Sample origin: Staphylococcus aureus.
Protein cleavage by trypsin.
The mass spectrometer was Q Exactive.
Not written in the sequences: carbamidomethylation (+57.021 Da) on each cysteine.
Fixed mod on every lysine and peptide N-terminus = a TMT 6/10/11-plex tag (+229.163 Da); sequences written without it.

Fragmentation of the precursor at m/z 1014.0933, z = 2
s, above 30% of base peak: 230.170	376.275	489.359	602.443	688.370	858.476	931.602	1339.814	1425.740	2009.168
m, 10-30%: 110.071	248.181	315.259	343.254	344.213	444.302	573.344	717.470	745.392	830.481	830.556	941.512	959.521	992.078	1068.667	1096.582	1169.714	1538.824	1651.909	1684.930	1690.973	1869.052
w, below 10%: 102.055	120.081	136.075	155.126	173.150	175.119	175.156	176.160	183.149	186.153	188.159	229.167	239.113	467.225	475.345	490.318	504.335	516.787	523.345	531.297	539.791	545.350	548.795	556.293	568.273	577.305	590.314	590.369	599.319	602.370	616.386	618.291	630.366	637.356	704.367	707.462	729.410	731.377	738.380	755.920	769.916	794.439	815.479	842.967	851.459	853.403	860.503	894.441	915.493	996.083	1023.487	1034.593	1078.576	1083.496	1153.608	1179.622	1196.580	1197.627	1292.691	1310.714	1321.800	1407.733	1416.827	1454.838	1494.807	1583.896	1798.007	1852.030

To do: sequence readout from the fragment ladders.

The precursor m/z of 1014.0933 at charge 2+ translates to a neutral mass of 2026.172 Da.

y-ion series, C-terminus onward, starting at 19.018 (water plus a proton):
y1 376.275: +357.257 = K(+229.16)
y2 489.359: +113.084 = L/I
y3 602.443: +113.084 = L/I
y4 717.470: +115.027 = D
y5 830.556: +113.086 = L/I
y6 931.602: +101.046 = T
y7 1068.667: +137.065 = H
y8 1169.714: +101.047 = T
y10 1339.814: +170.100 = tentatively A + V, or G + L/I, order unknown
y11 1454.838: +115.024 = D
y12 1583.896: +129.058 = E
y13 1684.930: +101.034 = T
What is left from the last y ion to MH+: 342.25 = L/I with the terminal +229.16

b series (read from the N-terminus; start 1.007, a proton):
b1 343.254: +342.247 = L/I with the terminal +229.16
b2 444.302: +101.048 = T
b3 573.344: +129.042 = E
b4 688.370: +115.026 = D
b5 745.392: +57.022 = G
b6 858.476: +113.084 = L/I
b7 959.521: +101.045 = T
b8 1096.582: +137.061 = H
b9 1197.627: +101.045 = T
b10 1310.714: +113.087 = L/I
b11 1425.740: +115.026 = D
b12 1538.824: +113.084 = L/I
b13 1651.909: +113.085 = L/I
From the last b ion to the whole peptide (MH+ - H2O): 357.26 = K(+229.16)

Result: LTEDGLTHTLDIIK, 2026.172 Da (calculated). These steps cannot tell L from I.

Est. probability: 99%
Labelled peaks: 102.06 (imm E), 110.07 (imm H), 230.17 (cleaved tag), 239.11 (int. TH), 315.26 (a1), 343.25 (b1), 376.28 (y1), 444.30 (b2), 467.23 (int. HTLD), 489.36 (y2), 539.79 (b8-H2O++), 545.35 (a3), 548.80 (b8++), 573.34 (b3), 590.31 (b9-H2O++), 599.32 (b9++), 602.44 (y3), 688.37 (b4), 704.37 (b11-H2O++), 717.47 (y4), 745.39 (b5), 769.92 (b12++), 830.48 (a6), 830.56 (y5), 842.97 (y13++), 858.48 (b6), 931.60 (y6), 941.51 (b7-H2O), 959.52 (b7), 1068.67 (y7), 1078.58 (b8-H2O), 1096.58 (b8), 1169.71 (y8), 1179.62 (b9-H2O), 1197.63 (b9), 1310.71 (b10), 1321.80 (y10-H2O), 1339.81 (y10), 1407.73 (b11-H2O), 1425.74 (b11), 1454.84 (y11), 1538.82 (b12), 1583.90 (y12), 1651.91 (b13), 1684.93 (y13)